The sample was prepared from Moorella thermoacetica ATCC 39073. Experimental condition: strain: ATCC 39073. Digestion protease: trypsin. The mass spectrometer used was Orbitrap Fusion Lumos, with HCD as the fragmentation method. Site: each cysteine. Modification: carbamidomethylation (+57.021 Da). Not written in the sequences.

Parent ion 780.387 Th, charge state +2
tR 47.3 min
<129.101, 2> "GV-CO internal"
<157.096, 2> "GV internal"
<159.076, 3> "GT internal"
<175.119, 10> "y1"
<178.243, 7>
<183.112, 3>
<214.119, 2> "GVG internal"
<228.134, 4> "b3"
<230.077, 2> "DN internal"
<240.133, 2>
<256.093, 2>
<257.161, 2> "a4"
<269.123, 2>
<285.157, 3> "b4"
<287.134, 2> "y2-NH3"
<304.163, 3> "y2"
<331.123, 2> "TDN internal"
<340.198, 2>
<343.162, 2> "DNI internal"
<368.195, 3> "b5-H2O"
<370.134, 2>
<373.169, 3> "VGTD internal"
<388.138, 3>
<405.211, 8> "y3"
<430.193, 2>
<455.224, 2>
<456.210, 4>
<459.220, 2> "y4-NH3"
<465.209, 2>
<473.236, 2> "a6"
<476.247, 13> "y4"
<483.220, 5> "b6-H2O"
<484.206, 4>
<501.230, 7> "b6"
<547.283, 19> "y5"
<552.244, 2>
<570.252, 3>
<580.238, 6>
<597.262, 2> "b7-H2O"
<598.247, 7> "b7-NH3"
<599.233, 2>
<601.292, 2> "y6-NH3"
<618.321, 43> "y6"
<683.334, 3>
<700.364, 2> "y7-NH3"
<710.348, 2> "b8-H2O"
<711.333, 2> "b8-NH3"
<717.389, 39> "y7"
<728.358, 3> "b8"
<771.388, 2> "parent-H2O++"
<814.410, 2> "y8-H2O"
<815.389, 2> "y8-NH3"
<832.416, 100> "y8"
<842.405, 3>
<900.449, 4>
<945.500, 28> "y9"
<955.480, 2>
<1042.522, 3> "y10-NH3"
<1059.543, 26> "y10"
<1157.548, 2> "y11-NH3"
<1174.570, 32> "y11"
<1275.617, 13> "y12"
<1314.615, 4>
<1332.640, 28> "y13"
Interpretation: AGVGTDNIDVAAATER
How sure: firm, 99%
Molecular formula: C63H106N20O26
Monoisotopic mass: 1558.7587 Da
Matched intensity: 87%